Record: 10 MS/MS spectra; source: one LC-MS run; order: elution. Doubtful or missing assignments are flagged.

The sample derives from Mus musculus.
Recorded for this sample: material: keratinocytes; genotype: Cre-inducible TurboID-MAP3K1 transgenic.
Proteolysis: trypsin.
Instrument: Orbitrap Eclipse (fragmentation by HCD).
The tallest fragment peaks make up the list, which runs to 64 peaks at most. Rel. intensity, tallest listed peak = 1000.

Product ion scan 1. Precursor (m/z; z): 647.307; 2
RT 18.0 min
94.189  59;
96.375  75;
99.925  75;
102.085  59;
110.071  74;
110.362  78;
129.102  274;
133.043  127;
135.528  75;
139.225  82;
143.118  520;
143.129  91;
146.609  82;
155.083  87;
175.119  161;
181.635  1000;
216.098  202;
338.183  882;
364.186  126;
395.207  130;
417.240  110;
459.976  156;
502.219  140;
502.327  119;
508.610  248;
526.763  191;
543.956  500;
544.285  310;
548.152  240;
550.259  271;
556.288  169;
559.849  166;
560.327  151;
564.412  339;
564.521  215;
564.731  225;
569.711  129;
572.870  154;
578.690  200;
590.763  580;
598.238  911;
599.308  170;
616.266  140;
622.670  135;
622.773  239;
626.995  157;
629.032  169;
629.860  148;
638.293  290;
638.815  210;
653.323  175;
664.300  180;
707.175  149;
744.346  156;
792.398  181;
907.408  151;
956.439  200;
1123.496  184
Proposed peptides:
#1 ISED[Carbamidomethyl]KNPDYR (prob. 0.30)
#2 ISE[Carbamidomethyl]DKNPDYR (prob. 0.25)
#3 [Carbamidomethyl]-ISEDKNPDYR (prob. 0.20)
#4 something else (prob. 0.25)
Assigned peaks for the leading candidate: y2 = 338.18, y9++ = 590.76, p-H2O++ = 638.29, y4 = 550.26, b8 = 956.44, y6 = 792.40, y5 = 664.30, y1 = 175.12, b6 = 744.35, b4 = 502.22

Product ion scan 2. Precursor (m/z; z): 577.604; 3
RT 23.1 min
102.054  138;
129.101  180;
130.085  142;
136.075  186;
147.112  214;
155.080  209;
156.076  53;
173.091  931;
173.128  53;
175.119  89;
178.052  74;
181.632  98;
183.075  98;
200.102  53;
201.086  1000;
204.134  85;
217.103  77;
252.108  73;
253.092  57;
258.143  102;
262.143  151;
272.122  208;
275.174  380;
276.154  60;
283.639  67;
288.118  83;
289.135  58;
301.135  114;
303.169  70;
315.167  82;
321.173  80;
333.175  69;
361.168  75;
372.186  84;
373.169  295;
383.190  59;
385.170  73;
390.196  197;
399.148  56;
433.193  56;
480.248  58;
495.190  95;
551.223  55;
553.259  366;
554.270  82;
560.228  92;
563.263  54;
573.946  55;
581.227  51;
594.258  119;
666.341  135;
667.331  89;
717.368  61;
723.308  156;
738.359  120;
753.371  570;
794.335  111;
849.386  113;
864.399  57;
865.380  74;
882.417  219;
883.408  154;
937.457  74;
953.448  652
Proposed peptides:
#1 GH[Carbamidomethyl]QDVEAAQAEYVEK (prob. 0.50)
#2 [Carbamidomethyl]-GHQDVEAAQAEYVEK (prob. 0.20)
#3 something else (prob. 0.30)
Assigned peaks for the leading candidate: y1 = 147.11, immonium Y = 136.08, y1-H2O = 129.10, b6 = 723.31, y1-NH3 = 130.09, immonium E = 102.05, y6 = 738.36, b5 = 594.26, y7-NH3 = 849.39, b7 = 794.34, y2-H2O = 258.14, b4 = 495.19, y5 = 667.33, y6-NH3++ = 361.17, y8 = 937.46, b8 = 865.38, b2 = 252.11, y2 = 276.15, b8++ = 433.19

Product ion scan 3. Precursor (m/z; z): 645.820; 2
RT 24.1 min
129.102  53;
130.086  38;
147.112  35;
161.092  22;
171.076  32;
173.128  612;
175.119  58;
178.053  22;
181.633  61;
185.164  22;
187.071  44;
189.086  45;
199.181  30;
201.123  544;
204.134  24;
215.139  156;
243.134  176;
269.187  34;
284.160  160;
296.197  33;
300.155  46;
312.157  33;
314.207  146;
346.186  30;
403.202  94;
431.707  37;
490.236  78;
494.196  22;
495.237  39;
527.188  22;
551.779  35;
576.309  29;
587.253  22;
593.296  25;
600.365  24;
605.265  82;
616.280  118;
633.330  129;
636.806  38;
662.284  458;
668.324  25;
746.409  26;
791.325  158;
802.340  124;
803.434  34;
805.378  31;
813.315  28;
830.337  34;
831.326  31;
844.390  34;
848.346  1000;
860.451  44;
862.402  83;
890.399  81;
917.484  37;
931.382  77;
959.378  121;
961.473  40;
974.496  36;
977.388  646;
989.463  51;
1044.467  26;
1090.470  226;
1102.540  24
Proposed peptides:
#1 SEIRNDRM[Carbamidomethyl]GR (prob. 0.30)
#2 SEIRND[Carbamidomethyl]RMGR (prob. 0.05)
#3 something else (prob. 0.65)
Assigned peaks for the leading candidate: y1 = 175.12, a2 = 189.09, y7 = 961.47, p-H2O++ = 636.81, b3-H2O = 312.16, y6 = 805.38, y4 = 576.31, y9-H2O++ = 593.30

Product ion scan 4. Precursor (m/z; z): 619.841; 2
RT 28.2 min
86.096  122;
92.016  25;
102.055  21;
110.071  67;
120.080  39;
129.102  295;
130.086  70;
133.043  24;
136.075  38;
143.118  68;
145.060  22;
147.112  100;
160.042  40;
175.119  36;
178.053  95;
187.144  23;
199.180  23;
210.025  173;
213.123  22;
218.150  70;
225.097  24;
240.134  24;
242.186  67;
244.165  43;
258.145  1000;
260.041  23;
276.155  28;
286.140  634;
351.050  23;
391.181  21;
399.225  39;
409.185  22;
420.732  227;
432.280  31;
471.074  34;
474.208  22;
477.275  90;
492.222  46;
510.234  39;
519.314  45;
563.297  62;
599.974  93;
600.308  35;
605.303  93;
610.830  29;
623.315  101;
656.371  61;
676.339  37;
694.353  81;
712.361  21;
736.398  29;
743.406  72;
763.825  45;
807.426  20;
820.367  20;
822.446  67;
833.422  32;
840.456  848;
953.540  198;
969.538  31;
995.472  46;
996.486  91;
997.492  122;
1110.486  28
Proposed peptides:
#1 D[Carbamidomethyl]LLPSHSTIAK (prob. 0.40)
#2 [Carbamidomethyl]-DLLPSHSTIAK (prob. 0.30)
#3 something else (prob. 0.30)
Assigned peaks for the leading candidate: a2 = 258.15, y8 = 840.46, b2 = 286.14, y1-H2O = 129.10, y8++ = 420.73, y9 = 953.54, immonium L/I = 86.10, internal-PSHSTI = 623.32, y1 = 147.11, y9++ = 477.28, y7 = 743.41, y1-NH3 = 130.09, y2 = 218.15, immonium H = 110.07, y8-H2O = 822.45, y6 = 656.37, y5 = 519.31, b3 = 399.23, internal-PSHST = 510.23, y4 = 432.28, p-H2O++ = 610.83, internal-SH = 225.10, internal-PSHS = 409.19, a1 = 145.06

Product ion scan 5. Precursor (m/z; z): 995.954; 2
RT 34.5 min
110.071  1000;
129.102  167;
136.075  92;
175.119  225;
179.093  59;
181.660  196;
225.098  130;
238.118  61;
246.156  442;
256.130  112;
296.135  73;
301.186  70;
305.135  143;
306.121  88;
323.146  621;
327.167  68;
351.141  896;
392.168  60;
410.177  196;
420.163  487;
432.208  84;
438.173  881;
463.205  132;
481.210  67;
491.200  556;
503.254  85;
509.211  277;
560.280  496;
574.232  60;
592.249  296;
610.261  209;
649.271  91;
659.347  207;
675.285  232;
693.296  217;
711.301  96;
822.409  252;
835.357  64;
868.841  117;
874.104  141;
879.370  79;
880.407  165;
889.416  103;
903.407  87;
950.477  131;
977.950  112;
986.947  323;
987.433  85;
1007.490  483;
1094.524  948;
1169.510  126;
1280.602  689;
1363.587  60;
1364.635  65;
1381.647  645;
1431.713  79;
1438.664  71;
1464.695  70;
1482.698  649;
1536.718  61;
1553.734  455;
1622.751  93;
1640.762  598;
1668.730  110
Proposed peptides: none found

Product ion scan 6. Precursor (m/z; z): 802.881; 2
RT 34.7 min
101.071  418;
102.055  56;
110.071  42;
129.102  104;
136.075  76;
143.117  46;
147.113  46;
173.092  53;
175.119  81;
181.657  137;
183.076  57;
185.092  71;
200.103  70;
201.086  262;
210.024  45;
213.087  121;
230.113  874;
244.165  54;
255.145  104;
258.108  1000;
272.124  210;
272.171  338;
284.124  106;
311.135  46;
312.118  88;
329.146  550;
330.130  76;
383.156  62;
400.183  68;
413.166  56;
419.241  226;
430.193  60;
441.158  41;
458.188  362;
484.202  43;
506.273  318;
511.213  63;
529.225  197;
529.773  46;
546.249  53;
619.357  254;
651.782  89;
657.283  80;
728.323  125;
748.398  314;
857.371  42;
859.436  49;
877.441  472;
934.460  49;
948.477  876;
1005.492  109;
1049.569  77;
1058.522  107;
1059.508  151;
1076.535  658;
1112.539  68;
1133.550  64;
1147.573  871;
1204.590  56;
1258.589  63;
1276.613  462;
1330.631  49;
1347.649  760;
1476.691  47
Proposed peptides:
#1 [Carbamidomethyl]-AEAEAQAEELSFPR (prob. 0.55)
#2 AE[Carbamidomethyl]AEAQAEELSFPR (prob. 0.30)
#3 something else (prob. 0.15)
Assigned peaks for the leading candidate: b2 = 258.11, y8 = 948.48, a2 = 230.11, y10 = 1147.57, y12 = 1347.65, y9 = 1076.54, b3 = 329.15, y7 = 877.44, y11 = 1276.61, a1 = 101.07, b4 = 458.19, y2 = 272.17, y4 = 506.27, y6 = 748.40, internal-EA = 201.09, y5 = 619.36, y3 = 419.24, internal-AEA = 272.12, b5 = 529.23, y9-NH3 = 1059.51, b7 = 728.32, y9-H2O = 1058.52, y2-NH3 = 255.15, internal-EAE-H2O = 312.12, y1 = 175.12, b6 = 657.28, internal-EAE = 330.13, internal-AQ = 200.10, internal-AEAQ = 400.18, b5-H2O = 511.21, a4 = 430.19, internal-EA-H2O = 183.08, immonium E = 102.06, internal-EA-CO = 173.09, y7-H2O = 859.44, y12-NH3 = 1330.63, y13 = 1476.69, b3-H2O = 311.14, b8 = 857.37

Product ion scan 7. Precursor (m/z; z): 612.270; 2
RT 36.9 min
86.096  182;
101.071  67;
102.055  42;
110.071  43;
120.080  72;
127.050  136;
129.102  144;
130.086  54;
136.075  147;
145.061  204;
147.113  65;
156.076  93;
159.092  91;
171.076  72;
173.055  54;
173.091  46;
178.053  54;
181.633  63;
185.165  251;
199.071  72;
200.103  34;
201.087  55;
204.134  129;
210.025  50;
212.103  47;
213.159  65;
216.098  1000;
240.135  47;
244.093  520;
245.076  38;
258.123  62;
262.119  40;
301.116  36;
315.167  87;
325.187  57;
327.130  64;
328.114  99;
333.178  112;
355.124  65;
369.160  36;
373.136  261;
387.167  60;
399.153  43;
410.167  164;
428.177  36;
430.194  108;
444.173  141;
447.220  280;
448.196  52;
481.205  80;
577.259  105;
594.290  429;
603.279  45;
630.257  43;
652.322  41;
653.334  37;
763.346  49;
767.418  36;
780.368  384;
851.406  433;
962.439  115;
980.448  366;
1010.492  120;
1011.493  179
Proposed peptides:
#1 D[Carbamidomethyl]AEEWFNQK (prob. 0.70)
#2 [Carbamidomethyl]-DAEEWFNQK (prob. 0.20)
#3 something else (prob. 0.10)
Assigned peaks for the leading candidate: a2 = 216.10, b2 = 244.09, y6 = 851.41, y7 = 980.45, b3 = 373.14, a1 = 145.06, y1-H2O = 129.10, y7-H2O = 962.44, immonium W = 159.09, immonium F = 120.08, immonium Q = 101.07, y1 = 147.11, b3-H2O = 355.12, y1-NH3 = 130.09, internal-WFN = 448.20, immonium E = 102.06

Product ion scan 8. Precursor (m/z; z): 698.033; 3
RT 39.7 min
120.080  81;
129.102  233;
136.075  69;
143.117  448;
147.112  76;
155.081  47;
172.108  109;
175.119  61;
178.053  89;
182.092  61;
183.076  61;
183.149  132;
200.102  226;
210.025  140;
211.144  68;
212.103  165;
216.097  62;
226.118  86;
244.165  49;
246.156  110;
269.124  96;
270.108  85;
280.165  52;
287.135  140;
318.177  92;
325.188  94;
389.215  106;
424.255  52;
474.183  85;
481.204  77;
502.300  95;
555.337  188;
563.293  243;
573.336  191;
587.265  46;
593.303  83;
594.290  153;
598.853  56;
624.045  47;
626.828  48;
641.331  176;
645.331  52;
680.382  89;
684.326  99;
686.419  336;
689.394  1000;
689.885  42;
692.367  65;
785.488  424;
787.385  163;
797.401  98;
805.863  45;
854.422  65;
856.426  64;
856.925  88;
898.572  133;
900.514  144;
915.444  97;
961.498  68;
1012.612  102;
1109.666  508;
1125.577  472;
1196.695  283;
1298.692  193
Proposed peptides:
#1 [Carbamidomethyl]-IPLSQEEIPLQGHAFEAR (prob. 0.55)
#2 IPLSQEE[Carbamidomethyl]IPLQGHAFEAR (prob. 0.05)
#3 IPLSQE[Carbamidomethyl]EIPLQGHAFEAR (prob. 0.05)
#4 something else (prob. 0.35)
Assigned peaks for the leading candidate: y10 = 1125.58, a1 = 143.12, y10++ = 563.29, y17+++ = 641.33, y7 = 787.39, y2 = 246.16, y8 = 915.44, y15++ 13C = 856.93, internal-SQEE = 474.18, y5 = 593.30, immonium F = 120.08, y17++ = 961.50, b7 = 854.42, y15++ = 856.43, y1 = 175.12

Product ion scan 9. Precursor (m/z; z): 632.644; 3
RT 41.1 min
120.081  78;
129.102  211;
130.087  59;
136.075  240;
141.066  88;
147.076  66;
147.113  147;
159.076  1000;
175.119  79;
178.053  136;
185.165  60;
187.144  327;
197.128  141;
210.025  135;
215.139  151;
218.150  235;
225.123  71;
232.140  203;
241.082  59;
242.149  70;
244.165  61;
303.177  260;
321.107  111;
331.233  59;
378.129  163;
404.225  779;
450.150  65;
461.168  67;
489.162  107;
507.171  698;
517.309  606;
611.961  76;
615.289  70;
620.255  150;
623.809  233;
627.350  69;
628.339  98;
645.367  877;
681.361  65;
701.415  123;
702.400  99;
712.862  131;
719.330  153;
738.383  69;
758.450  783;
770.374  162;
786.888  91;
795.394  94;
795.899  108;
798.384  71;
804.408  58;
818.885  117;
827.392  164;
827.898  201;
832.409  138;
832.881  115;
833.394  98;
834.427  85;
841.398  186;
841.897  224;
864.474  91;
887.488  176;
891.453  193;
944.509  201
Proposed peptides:
#1 [Formyl]-TLNDM[Oxidation]RQEYEQLIAK (prob. 0.30)
#2 something else (prob. 0.70)
Assigned peaks: immonium Y = 136.08, y2 = 218.15, y1-H2O = 129.10, y13++ 13C = 827.90, y13++ = 827.39, y12++ = 770.37, a2 = 215.14, y1 = 147.11, y11++ = 712.86, y6 = 701.42, y13-NH3++ = 818.89, y13-CH4SO++ 13C = 795.90, y13-CH4SO++ = 795.39, y7 = 864.47, b2-H2O = 225.12, y1-NH3 = 130.09, y3 = 331.23

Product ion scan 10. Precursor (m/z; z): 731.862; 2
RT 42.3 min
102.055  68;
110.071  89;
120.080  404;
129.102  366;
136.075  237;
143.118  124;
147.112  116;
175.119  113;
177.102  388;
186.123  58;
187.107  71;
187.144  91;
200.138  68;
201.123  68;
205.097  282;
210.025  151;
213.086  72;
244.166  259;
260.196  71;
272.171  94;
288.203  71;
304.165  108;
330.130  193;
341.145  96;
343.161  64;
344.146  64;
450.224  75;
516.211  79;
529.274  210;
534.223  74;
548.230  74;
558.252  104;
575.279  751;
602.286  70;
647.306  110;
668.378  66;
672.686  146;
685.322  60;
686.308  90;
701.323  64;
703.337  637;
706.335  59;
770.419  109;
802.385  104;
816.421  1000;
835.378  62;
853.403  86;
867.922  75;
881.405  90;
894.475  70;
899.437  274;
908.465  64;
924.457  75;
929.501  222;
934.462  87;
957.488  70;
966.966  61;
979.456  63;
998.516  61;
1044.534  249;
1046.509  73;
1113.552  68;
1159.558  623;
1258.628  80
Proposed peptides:
#1 GFVDDIIQPS[Formyl]STR (prob. 0.40)
#2 GFVDDIIQPSS[Formyl]TR (prob. 0.40)
#3 something else (prob. 0.20)
Assigned peaks for the leading candidate: y7 = 816.42, y5 = 575.28, y6 = 703.34, y10 = 1159.56, immonium F = 120.08, a2 = 177.10, b2 = 205.10, y9 = 1044.53, y8 = 929.50, internal-VDD = 330.13, y1 = 175.12, b6 = 647.31, b3 = 304.17, y5-NH3 = 558.25, internal-QPS[Formyl] = 341.15, y6-NH3 = 686.31, y11 = 1258.63, b5-H2O = 516.21, b5 = 534.22, internal-PS[Formyl] = 213.09, internal-DDI = 344.15, y6-H2O = 685.32